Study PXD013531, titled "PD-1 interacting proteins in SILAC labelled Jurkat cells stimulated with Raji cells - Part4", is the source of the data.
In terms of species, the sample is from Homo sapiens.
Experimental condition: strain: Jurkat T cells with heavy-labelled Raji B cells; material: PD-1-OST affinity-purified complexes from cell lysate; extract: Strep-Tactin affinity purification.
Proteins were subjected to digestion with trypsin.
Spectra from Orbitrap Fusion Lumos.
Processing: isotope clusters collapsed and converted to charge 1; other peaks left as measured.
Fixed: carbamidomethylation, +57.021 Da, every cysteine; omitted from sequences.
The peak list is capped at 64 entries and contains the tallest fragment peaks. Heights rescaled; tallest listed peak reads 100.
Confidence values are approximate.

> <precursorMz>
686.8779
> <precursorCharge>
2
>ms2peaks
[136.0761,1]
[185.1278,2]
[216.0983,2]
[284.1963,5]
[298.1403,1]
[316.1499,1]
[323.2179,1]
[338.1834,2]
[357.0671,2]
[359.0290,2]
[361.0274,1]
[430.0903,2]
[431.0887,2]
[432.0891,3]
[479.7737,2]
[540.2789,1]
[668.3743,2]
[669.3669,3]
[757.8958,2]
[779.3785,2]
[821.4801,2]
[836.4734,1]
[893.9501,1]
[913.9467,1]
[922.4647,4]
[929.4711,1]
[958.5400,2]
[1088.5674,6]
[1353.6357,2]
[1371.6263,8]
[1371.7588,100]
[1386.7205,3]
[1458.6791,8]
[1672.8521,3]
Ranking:
- DSIVHQAGMLK[Label:13C(6)15N(2)]R[Label:13C(6)15N(4)] | 75%
Interpreted peaks: 185.1278 (y1+), 298.1403 (b3-H2O+), 316.1499 (b3+), 479.7737 (y8++), 821.4801 (y7+), 958.5400 (y8+)